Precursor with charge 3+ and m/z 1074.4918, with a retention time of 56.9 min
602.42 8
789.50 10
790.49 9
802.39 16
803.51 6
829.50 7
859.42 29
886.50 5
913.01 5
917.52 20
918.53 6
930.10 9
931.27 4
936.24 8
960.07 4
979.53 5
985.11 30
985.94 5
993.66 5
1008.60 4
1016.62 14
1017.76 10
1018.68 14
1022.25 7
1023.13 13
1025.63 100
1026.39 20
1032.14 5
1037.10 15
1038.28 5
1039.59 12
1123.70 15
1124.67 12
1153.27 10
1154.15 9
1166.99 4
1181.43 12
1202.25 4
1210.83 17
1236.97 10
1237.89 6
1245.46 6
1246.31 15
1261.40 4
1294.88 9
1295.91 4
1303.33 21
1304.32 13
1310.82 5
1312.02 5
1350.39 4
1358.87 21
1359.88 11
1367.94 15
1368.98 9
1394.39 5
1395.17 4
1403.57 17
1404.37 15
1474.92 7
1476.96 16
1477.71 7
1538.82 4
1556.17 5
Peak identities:
y(5): 602.42
y(7): 802.39
y(8): 917.52
y(15)²⁺: 886.50
y(16)²⁺: 930.10
y(20)²⁺: 1123.70
y(21)²⁺: 1181.43
y(22)²⁺: 1245.46
y(23)²⁺: 1303.33
y(24)²⁺: 1367.94
y(25)²⁺: 1403.57
y(26)²⁺: 1476.96
y(28)³⁺: 1037.10
b(21)²⁺: 1153.27
b(22)²⁺: 1210.83
b(24)²⁺: 1310.82
b(28)³⁺: 1025.63
y(26)³⁺ or y(17)-H2O²⁺: 985.11
y(7) 13C: 803.51
y(8) 13C: 918.53
Best candidate: IGVFAEDEDTTGKSYSGREFDDLSPTEQK
Match probability: 0.99
Also possible: none in contention
Modified residues: none; Theoretical neutral mass: 3220.4684 Da; Error: -4.6 ppm; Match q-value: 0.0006; Source protein: Calcium-transporting ATPase sarcoplasmic/endoplasmic reticulum type (SERCA, P22700); Residues: 639-667; Taxon: Drosophila melanogaster; Precursor neutral mass: 3220.454 Da

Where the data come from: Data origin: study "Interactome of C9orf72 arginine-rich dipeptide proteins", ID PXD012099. Sample source (organism): Drosophila melanogaster. Sample conditions: material: brain (adult neurons); genotype: elavGS-driven polyPR (90-100 repeats) with GSTAP tag; treatment: bait: polyPR; extract: tandem affinity purification (GSTAP). Proteolysis was carried out with trypsin. Fragmentation by CID; spectra measured on LTQ Orbitrap Velos. MS2 resolution: low (0.5 m/z tolerance).